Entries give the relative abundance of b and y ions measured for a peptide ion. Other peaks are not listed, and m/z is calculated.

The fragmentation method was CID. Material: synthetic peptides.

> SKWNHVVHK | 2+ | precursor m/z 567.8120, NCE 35
[216.134]=19 "b2"
[284.172]=16 "y2"
[310.187]=3 "y5++"
[327.161]=2 "b5++"
[367.209]=2 "y6++"
[376.696]=3 "b6++"
[383.240]=16 "y3"
[402.214]=19 "b3"
[426.230]=2 "b7++"
[460.248]=28 "y7++"
[482.309]=20 "y4"
[494.759]=100 "b8++"
[516.257]=12 "b4"
[524.296]=20 "y8++"
[619.367]=23 "y5"
[653.315]=18 "b5"
[733.410]=34 "y6"
[752.384]=31 "b6"
[851.452]=58 "b7"
[919.490]=78 "y7"
[988.511]=53 "b8"

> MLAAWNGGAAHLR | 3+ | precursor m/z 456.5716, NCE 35
[175.119]=1 "y1"
[213.135]=1 "y3++"
[245.132]=9 "b2"
[284.172]=1 "y5++"
[288.203]=1 "y2"
[312.682]=1 "y6++"
[316.169]=3 "b3"
[341.193]=1 "y7++"
[387.206]=2 "b4"
[398.215]=2 "y8++"
[425.262]=1 "y3"
[491.254]=11 "y9++"
[496.299]=1 "y4"
[526.773]=9 "y10++"
[562.291]=100 "y11++"
[567.336]=1 "y5"
[573.285]=1 "b5"
[597.298]=1 "b12++"
[618.833]=18 "y12++"
[624.358]=1 "y6"
[681.379]=1 "y7"
[687.328]=1 "b6"
[744.350]=1 "b7"
[795.422]=1 "y8"
[801.371]=1 "b8"
[872.408]=1 "b9"
[981.501]=1 "y9"

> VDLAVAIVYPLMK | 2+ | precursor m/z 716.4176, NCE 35
[215.103]=1 "b2"
[278.153]=2 "y2"
[328.187]=4 "b3"
[391.237]=1 "y3"
[399.224]=19 "b4"
[432.257]=1 "y7++"
[488.290]=79 "y4"
[498.292]=28 "b5"
[517.309]=1 "y9++"
[569.329]=34 "b6"
[609.370]=4 "y11++"
[651.353]=100 "y5"
[666.883]=1 "y12++"
[682.413]=53 "b7"
[750.422]=68 "y6"
[781.482]=70 "b8"
[863.506]=56 "y7"
[934.543]=80 "y8"
[944.545]=59 "b9"
[1033.611]=21 "y9"
[1041.598]=1 "b10"
[1104.649]=6 "y10"
[1154.682]=3 "b11"
[1217.733]=1 "y11"
[1285.722]=10 "b12"
[1332.760]=1 "y12"

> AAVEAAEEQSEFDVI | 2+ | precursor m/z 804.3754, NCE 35
[231.170]=1 "y2"
[242.150]=5 "b3"
[346.197]=7 "y3"
[371.193]=18 "b4"
[442.230]=17 "b5"
[493.266]=12 "y4"
[513.267]=46 "b6"
[622.308]=5 "y5"
[642.309]=48 "b7"
[709.340]=33 "y6"
[771.352]=98 "b8"
[837.399]=24 "y7"
[899.411]=46 "b9"
[966.441]=36 "y8"
[986.443]=11 "b10"
[1095.484]=37 "y9"
[1115.485]=32 "b11"
[1166.521]=9 "y10"
[1237.558]=3 "y11"
[1262.554]=22 "b12"
[1366.601]=3 "y12"
[1377.580]=100 "b13"
[1465.669]=2 "y13"
[1476.649]=10 "b14"

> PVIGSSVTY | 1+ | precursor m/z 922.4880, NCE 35
[283.129]=3 "y2"
[310.213]=17 "b3"
[367.234]=19 "b4"
[382.197]=3 "y3"
[454.266]=40 "b5"
[469.229]=1 "y4"
[541.298]=34 "b6"
[556.261]=3 "y5"
[613.283]=16 "y6"
[640.366]=69 "b7"
[726.367]=69 "y7"
[741.414]=100 "b8"
[825.435]=2 "y8"

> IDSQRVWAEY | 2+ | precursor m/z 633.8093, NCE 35
[182.081]=3 "y1"
[229.118]=4 "b2"
[311.124]=9 "y2"
[316.150]=1 "b3"
[350.193]=1 "b6++"
[382.161]=14 "y3"
[412.208]=2 "y6++"
[443.233]=4 "b7++"
[444.209]=1 "b4"
[476.238]=1 "y7++"
[478.751]=8 "b8++"
[519.754]=4 "y8++"
[543.272]=100 "b9++"
[568.240]=22 "y4"
[577.267]=1 "y9++"
[600.310]=11 "b5"
[667.309]=4 "y5"
[699.378]=35 "b6"
[823.410]=4 "y6"
[885.458]=61 "b7"
[951.468]=2 "y7"
[956.495]=45 "b8"
[1038.500]=9 "y8"
[1085.537]=20 "b9"
[1153.527]=2 "y9"